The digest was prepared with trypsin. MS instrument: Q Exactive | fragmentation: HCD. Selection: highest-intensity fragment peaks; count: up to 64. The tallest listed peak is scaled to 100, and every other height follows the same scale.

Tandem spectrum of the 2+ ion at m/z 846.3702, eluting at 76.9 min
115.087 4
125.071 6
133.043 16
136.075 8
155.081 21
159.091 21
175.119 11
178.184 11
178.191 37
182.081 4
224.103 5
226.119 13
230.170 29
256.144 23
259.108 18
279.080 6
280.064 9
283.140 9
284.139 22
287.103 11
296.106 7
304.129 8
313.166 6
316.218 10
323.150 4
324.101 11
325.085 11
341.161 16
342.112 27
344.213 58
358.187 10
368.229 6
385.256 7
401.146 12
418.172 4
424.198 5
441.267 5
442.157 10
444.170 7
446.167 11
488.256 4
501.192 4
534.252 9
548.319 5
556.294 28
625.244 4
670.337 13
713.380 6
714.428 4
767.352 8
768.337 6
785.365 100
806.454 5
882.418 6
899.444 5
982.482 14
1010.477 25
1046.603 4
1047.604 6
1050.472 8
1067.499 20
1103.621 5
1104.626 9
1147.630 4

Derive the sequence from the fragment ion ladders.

Precursor: m/z 846.3702; charge: 2+; neutral mass: 1690.726 Da.

Starting from water plus a proton (19.018), the y series reads from the C-terminus:
y1 182.081: +163.063 = Y
y2 342.112: +160.031 = C(+57.02)
y4 625.244: +283.132 = a gap that could be P + W
Gap from the last y ion to MH+: 1066.49 = a stretch that the mass alone does not identify

b series, N-terminal residue first, counted from a proton (1.007):
b1 344.213: +343.206 = N with the terminal +229.16
b2 441.267: +97.054 = P
b3 556.294: +115.027 = D
b4 670.337: +114.043 = N
b5 785.365: +115.028 = D
b6 882.418: +97.053 = P
b7 1010.477: +128.059 = Q
b8 1067.499: +57.022 = G

Sequence with mass gaps: [TMT6plex]-NPDNDPQG(283.132 Da)C[Carbamidomethyl]Y.

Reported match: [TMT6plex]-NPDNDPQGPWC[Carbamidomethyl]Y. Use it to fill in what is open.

283.132 = PW (calculated 283.132)
The whole peptide comes to 1690.725 Da, against 1690.726 measured.

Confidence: high
Annotation: immonium C(cam) 133.043 | immonium Y 136.075 | GP internal 155.081 | immonium W 159.091 | y1 182.081 | PQ internal 226.119 | cleaved tag 230.170 | PW-CO internal 256.144 | PQG internal 283.140 | PW internal 284.139 | a1 316.218 | y2-H2O 324.101 | GPW internal 341.161 | y2 342.112 | b1 344.213 | b2 441.267 | PDND internal 442.157 | PWC[Carbamidomethyl] internal 444.170 | GPWC[Carbamidomethyl] internal 501.192 | b3 556.294 | y4 625.244 | b4 670.337 | b5-H2O 767.352 | b5-NH3 768.337 | b5 785.365 | b6 882.418 | a7 982.482 | b7 1010.477 | b8-NH3 1050.472 | b8 1067.499